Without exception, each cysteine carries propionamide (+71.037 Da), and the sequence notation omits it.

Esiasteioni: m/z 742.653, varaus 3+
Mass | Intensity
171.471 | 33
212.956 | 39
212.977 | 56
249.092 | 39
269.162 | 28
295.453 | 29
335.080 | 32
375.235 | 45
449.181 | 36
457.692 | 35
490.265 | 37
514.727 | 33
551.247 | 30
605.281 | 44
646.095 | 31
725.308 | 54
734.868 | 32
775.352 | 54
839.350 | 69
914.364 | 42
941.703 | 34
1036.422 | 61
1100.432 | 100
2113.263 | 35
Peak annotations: y9 = 1100.432 | y7 = 839.350 | y7-CH4SO = 775.352 | y3 = 375.235 | y5 = 605.281 | b8 = 914.364 | b2 = 249.092 | y4 = 490.265 | b8-NH3++ = 449.181 | b8++ = 457.692
Likeliest peptide: M(ox)TVDEHGQLVSCSM(ox)DDTVR
Match confidence: high
Formula: C87H144N26O36S3; Backbone bonds with an ion: 7 of 18; From protein: WD repeat-containing protein 1 (WDR1, Q2KJH4); Location: 371-389; Protein's organism: Bos taurus; Stretches of unproven order: M1-T2, V3-Q8, L9-V10, S11-C12, S13-M14, T17-R19

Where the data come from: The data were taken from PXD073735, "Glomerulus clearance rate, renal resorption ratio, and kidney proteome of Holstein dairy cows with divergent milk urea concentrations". Species sampled: Bos taurus. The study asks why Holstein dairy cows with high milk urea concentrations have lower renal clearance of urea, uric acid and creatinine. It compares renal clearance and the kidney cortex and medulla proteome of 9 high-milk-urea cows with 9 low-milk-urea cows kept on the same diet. Conditions of this sample: strain: German Holstein; material: kidney cortex and medulla; medium: total mixed ration, 15% crude protein. Digestion of the proteins employed trypsin. Data acquired on Q Exactive HF.